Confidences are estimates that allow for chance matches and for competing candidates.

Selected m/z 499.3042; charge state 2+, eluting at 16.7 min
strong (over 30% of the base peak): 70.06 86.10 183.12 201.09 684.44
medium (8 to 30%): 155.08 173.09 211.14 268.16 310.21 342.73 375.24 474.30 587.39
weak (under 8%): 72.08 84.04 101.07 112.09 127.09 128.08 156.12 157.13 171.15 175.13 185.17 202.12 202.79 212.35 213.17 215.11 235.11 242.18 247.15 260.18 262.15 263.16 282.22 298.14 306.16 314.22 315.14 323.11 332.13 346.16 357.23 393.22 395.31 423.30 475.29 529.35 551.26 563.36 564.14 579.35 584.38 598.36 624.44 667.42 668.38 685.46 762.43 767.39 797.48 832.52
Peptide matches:
  EAIPLVLSR | 0.99
Modified residues: none
Formula: C45H80N12O13
Intensity explained: 58%
Organism: Apis mellifera
Neutral mass: 996.594 Da
Order taken from the database: E1-A2, S8-R9
What each peak is: 70.06 = imm P; 84.04 = imm E-H2O; 112.09 = imm R-NH3; 173.09 = a2; 201.09 = b2; 211.14 = int(IP); 262.15 = y2; 310.21 = int(PLV); 342.73 = y6++; 357.23 = y3-H2O; 375.24 = y3; 393.22 = b4-H2O; 423.30 = int(IPLV); 474.30 = y4; 587.39 = y5; 667.42 = y6-NH3; 684.44 = y6

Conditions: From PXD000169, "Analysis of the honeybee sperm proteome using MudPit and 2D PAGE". The sample analysed here came from Apis mellifera. Digestion of the proteins employed trypsin.